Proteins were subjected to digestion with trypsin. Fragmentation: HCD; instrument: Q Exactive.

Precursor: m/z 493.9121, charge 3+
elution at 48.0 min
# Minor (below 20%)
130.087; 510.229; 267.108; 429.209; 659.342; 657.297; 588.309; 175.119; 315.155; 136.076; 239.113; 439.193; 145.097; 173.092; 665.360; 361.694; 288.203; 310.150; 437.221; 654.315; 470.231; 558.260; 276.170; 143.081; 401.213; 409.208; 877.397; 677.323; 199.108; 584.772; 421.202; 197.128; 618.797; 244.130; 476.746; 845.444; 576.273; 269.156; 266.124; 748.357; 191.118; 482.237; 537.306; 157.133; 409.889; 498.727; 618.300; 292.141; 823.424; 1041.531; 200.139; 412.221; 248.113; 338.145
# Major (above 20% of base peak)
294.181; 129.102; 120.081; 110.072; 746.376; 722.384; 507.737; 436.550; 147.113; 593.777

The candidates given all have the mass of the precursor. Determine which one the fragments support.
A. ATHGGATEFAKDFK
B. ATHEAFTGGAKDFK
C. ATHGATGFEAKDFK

The answer is B, ATHEAFTGGAKDFK. Matches among the b and y ions: 9 for A, 18 for B and 9 for C.

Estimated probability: 99%
Ion assignments: y(1) +K 147.11, y(2) +F 294.18, y(3) +D 409.21, y(4) +K 537.31, y(4)^2 269.16, y(6) +GA 665.36, y(7) +G 722.38, y(7)^2 361.69, y(8) +T 823.42, y(8)^2 412.22, y(10) +AF 1041.53, y(12)^2 +HE 654.32, y(12)^3 436.55, y(13)^3 +T 470.23, b(2) +AT 173.09, b(3) +H 310.15, b(4) +E 439.19, b(5) +A 510.23, b(6) +F 657.30, b(12)^2 593.78, y(1)-18 129.10, y(1)-17 130.09, y(2)-18 276.17, y(9)-18^2 476.75, b(3)-18 292.14, b(12)-18^2 584.77, a(2) 145.10, a(5) 482.24, internal-AK 200.14, internal-TH 239.11, internal-KD 244.13, internal-HE 267.11, internal-HEA 338.15, imm H 110.07, imm F 120.08